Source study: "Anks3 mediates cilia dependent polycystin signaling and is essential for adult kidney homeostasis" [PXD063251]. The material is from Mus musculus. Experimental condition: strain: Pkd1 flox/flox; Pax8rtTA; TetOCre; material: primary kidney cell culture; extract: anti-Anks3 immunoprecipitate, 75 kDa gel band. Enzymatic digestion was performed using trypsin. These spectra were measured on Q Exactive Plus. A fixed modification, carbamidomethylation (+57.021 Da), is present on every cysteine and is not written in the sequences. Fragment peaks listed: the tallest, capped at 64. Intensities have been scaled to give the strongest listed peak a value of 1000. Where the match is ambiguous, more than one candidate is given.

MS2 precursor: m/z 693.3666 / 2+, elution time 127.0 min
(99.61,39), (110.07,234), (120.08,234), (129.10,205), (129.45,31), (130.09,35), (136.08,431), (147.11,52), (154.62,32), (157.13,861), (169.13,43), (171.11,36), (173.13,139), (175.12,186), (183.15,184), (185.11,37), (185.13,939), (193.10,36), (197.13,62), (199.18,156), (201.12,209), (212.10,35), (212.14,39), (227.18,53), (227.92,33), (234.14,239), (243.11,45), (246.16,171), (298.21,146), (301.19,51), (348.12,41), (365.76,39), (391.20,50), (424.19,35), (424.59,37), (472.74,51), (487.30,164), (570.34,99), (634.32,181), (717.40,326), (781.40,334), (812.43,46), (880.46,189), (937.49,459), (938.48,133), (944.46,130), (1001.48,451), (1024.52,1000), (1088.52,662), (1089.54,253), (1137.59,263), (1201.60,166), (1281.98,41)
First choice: ALLSGYFM[Oxidation]QIAR - 99%
Mods: oxidation on M8
Formula: C63H100N16O17S
Monoisotopic mass: 1384.7173 Da
Intensity explained: 74%
Cleavages seen: 8 of 11
Protein match: Putative pre-mRNA-splicing factor ATP-dependent RNA helicase DHX32 (Dhx32, Q8BZS9)
Location: 620-631
Taxon: Mus musculus
Precursor neutral mass: 1384.719 Da
Ions assigned: immonium F = 120.08 | immonium Y = 136.08 | a2 = 157.13 | internal LS-CO = 173.13 | y1 = 175.12 | b2 = 185.13 | internal LL-CO = 199.18 | internal LS = 201.12 | internal LL = 227.18 | y2 = 246.16 | b3 = 298.21 | y6 2+ = 391.20 | y7 2+ = 472.74 | y4 = 487.30 | y6-CH4SO = 717.40 | y6 = 781.40 | y7-CH4SO = 880.46 | y8-CH4SO = 937.49 | y7 = 944.46 | y8 = 1001.48 | y9-CH4SO = 1024.52 | y9 = 1088.52 | y10 = 1201.60